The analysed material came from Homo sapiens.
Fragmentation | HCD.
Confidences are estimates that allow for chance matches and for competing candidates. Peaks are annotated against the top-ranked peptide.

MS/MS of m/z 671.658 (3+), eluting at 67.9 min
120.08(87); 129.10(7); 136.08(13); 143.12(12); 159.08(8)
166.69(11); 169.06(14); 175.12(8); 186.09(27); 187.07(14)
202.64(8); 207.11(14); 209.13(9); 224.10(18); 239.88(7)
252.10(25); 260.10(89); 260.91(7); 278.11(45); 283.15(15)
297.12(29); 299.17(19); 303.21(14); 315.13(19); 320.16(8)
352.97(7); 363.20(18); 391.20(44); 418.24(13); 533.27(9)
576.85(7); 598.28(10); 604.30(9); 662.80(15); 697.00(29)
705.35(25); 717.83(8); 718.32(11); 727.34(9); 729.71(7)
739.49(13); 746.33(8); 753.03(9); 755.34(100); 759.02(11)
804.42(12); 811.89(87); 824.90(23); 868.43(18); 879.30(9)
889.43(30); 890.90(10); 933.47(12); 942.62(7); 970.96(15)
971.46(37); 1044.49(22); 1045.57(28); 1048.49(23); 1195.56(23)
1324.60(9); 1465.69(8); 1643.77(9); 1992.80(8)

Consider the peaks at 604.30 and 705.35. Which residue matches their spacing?
For a gap of 101.05, the match is threonine (T), with residue mass 101.05.

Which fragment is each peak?
- y2 +RK, 303.21
- y3 +D, 418.24
- y4 +D, 533.27
- y5 +A, 604.30
- y6 +T, 705.35
- y7 +V, 804.42
- y8 +E, 933.47
- y9 +D, 1048.49
- y10 +F, 1195.56
- y10 2+, 598.28
- y11 +E, 1324.60
- y11 2+, 662.80
- y13 2+ +GQ, 755.34
- y14 2+ +L, 811.89
- y15 2+ +I, 868.43
- b2 +(carb)-SF, 278.11
- b3 +I, 391.20
- y1-H2O, 129.10
- y12-H2O 2+, 717.83
- y12-NH3 2+, 718.32
- y13-H2O 2+, 746.33
- b2-H2O, 260.10
- a3, 363.20
- int. AD-CO, 159.08
- int. GQ, 186.09
- int. AD, 187.07
- int. GQE-H2O, 297.12
- int. LGQ, 299.17
- int. GQE, 315.13
- F immonium, 120.08

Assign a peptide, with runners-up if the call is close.
(carb)-SFILGQEFDEVTADDRK, 99%

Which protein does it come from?
Fatty acid-binding protein, adipocyte (FABP4, P15090), residues 64 to 80.